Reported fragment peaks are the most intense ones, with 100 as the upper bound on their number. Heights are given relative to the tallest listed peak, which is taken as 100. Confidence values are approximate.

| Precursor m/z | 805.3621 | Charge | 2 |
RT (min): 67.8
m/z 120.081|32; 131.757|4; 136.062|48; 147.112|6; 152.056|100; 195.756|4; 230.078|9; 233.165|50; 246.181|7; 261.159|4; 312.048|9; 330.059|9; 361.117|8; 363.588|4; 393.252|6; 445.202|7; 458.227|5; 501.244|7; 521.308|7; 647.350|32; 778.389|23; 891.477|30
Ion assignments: 233.165 [a(2)], 647.350 [y(7)-H3PO4], 120.081 [imm. F], 891.477 [y(9)-H3PO4], 778.389 [y(8)-H3PO4], 230.078 [int DN], 361.117 [int DNM], 246.181 [y(2)], 521.308 [y(5)], 147.112 [y(1)], 393.252 [y(3)], 261.159 [b(2)]
Suggested sequence: FIDNMLMGS(+79.97)GAFVK [near certain]
Modifications: phosphorylation on S9; Chemical formula: C69H109N16O22PS2; Monoisotopic mass: 1608.7081 Da; Error: +0.9 ppm; Share of listed intensity explained: 52%; Backbone bonds with an ion: 5 of 13; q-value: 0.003; Taxon: Homo sapiens; Order not fixed by the main ion series: F1-I2, D3-S9, G10-A11

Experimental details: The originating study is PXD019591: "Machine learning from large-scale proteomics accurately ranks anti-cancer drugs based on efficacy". Organism of origin: Homo sapiens. Sample details: material: cancer cell line. The proteins underwent trypsin digestion. Acquisition was done on Q Exactive Plus.